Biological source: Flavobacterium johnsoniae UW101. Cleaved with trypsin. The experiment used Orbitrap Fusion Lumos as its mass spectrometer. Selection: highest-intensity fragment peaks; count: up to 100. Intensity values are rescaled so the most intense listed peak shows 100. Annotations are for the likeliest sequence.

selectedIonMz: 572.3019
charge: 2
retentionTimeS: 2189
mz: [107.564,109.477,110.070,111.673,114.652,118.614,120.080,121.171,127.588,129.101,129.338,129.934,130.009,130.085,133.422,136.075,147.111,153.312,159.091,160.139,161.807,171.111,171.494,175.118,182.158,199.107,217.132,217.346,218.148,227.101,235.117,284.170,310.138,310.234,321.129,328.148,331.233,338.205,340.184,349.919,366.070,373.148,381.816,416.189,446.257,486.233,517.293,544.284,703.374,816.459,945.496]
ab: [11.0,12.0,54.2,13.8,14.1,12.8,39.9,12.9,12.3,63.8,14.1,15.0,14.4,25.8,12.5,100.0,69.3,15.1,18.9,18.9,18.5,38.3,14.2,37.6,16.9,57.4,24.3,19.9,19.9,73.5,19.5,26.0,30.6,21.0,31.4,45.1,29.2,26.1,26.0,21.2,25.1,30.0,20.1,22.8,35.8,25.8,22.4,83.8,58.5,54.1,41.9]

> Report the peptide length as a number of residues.
Residues: 10.

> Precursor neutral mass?
Evaluating 2 × (m/z − 1.00728) gives 1142.589 Da.

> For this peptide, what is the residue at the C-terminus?
It is lysine (K).

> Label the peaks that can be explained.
[(129.101, "y(1)-H2O"), (130.085, "y(1)-NH3"), (147.111, "y(1)"), (159.091, "W immonium"), (171.111, "a(2)"), (199.107, "b(2)"), (218.148, "y(2)"), (310.138, "b(3)-H2O"), (328.148, "b(3)"), (331.233, "y(3)"), (340.184, "int(PEL)"), (373.148, "int(WAD)"), (446.257, "y(4)"), (486.233, "int(LWAD)"), (517.293, "y(5)"), (703.374, "y(6)"), (816.459, "y(7)"), (945.496, "y(8)")]

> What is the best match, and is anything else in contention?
{"TPELWADLAK": "99%"}

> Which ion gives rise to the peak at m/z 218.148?
Ion: y(2). m/z: 218.148. Corresponds to the last 2 residues (AK), charge 1+.

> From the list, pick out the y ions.
y1, y2, y3, y4, y5, y6, y7 and y8.

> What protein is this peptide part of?
Sulfite reductase (Ferredoxin) (Fjoh_1504, A5FJT6), residues 104 to 113.